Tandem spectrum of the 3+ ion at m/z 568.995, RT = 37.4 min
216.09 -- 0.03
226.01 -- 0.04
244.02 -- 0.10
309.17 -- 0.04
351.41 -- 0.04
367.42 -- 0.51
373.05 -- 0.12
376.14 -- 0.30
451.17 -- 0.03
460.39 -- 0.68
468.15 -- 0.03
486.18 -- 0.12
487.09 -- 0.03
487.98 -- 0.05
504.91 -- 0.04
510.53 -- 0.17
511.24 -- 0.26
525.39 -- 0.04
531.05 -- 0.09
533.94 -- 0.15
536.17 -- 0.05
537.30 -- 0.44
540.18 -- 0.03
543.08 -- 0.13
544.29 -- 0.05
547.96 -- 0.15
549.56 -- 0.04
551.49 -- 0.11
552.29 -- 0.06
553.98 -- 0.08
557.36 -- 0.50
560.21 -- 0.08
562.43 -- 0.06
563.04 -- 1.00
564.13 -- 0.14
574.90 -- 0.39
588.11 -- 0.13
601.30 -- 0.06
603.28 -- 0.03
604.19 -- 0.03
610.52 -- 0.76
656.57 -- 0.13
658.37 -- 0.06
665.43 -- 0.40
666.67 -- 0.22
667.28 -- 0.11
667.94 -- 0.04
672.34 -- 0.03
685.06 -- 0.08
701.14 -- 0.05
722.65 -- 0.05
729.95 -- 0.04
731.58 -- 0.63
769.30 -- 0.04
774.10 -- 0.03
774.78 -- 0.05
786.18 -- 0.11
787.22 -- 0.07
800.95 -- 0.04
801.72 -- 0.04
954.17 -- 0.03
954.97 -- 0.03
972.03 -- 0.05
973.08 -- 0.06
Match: NEELAQTWK[+229.1629]K[+229.1629]
Assignment confidence: 99%
Intensity explained: 63%; Source protein: Nuclear protein localization protein 4 homolog (Nploc4, P60670); Observed mass: 1703.963 Da; Residues the ladder does not order: none
Labelled peaks:
m/z 216.09: a2
m/z 226.01: b2-H2O
m/z 244.02: b2
m/z 367.42: y2^2
m/z 373.05: b3
m/z 376.14: y1
m/z 460.39: y3^2
m/z 468.15: b4-H2O
m/z 486.18: b4
m/z 487.09: b4+i
m/z 511.24: y4^2
m/z 531.05: y9^3
m/z 540.18: b5-NH3
m/z 563.04: precursor-H2O^3
m/z 574.90: y5^2
m/z 610.52: y6^2
m/z 656.57: b9-H2O^2
m/z 665.43: b9^2
m/z 667.28: b6-H2O or y7^2
m/z 731.58: y8^2
m/z 769.30: b7-NH3
m/z 786.18: b7
m/z 787.22: b7+i

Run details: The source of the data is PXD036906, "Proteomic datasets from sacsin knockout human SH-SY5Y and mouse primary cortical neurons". The sample was obtained from Mus musculus. The study asks how loss of sacsin, the protein mutated in the inherited cerebellar ataxia ARSACS, causes cellular deficits. Sacsin knockout and wild type human SH-SY5Y cells and mouse primary cortical neurons were profiled by proteome, phosphoproteome, kinome and surfaceome analyses. The single run here is a TMT-multiplexed primary neuron proteome search result that combines both genotypes. Proteins were cut into peptides with trypsin. Fragmentation: CID. Fragment masses are of low resolution, good to about 0.5 m/z.